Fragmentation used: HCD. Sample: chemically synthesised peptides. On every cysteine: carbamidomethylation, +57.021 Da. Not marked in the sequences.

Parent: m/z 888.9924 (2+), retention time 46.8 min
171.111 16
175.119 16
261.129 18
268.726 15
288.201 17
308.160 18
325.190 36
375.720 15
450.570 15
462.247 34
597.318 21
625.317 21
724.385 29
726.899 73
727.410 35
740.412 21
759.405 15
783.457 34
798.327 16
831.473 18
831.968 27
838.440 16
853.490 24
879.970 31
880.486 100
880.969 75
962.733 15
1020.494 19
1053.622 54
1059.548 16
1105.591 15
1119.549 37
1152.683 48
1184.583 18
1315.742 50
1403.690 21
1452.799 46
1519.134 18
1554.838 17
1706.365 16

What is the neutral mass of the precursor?
From (m/z − 1.00728) × 2 we get 1775.970 Da.

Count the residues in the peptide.
Number of residues: 15.

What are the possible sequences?
1) NPLHYVSILTHDVIR	0.99

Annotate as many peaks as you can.
175.119 y(1), 288.201 y(2), 308.160 b(3)-NH3, 325.190 b(3), 462.247 b(4), 597.318 a(5), 625.317 b(5), 724.385 b(6), 726.899 y(12)++, 740.412 y(6), 783.457 y(13)++, 831.968 y(14)++, 853.490 y(7), 879.970 prec-H2O++, 880.486 prec-NH3++, 1053.622 y(9), 1152.683 y(10), 1315.742 y(11), 1452.799 y(12)